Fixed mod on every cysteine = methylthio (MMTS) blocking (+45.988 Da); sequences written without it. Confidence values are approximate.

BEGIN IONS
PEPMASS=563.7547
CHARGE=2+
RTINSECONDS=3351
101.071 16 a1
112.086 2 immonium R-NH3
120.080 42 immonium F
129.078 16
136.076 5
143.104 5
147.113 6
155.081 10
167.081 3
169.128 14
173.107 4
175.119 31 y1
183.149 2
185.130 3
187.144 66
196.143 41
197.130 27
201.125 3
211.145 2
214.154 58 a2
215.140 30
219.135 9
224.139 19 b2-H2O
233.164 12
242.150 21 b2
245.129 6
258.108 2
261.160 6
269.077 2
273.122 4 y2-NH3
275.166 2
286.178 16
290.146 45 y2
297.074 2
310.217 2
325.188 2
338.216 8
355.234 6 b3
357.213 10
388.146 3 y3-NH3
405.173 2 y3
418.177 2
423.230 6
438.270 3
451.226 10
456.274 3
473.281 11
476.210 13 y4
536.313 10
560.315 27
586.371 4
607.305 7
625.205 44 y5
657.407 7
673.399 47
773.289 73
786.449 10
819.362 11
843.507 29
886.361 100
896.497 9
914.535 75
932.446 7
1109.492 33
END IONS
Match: QILFCADDR (near certain)
Molecular formula: C47H75N13O15S2
Share of listed intensity explained: 28%
Bonds covered: 7 of 8
Protein: Fructose-bisphosphate aldolase (Q76BD9)
Residues: 28-36
Measured neutral mass: 1125.495 Da

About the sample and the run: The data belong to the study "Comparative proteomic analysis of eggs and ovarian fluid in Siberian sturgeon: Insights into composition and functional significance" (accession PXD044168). The sample derives from Acipenser baerii. Comparative proteomic study of eggs and ovarian fluid collected from the same five hormonally stimulated Siberian sturgeon females in the spawning season. The aim was to characterise the protein composition of both materials and identify differentially abundant proteins and their functions. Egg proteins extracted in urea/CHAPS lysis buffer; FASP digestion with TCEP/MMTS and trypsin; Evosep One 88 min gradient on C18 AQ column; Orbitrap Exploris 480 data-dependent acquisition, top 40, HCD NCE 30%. The protease here was trypsin. The spectra were recorded on Orbitrap Exploris 480.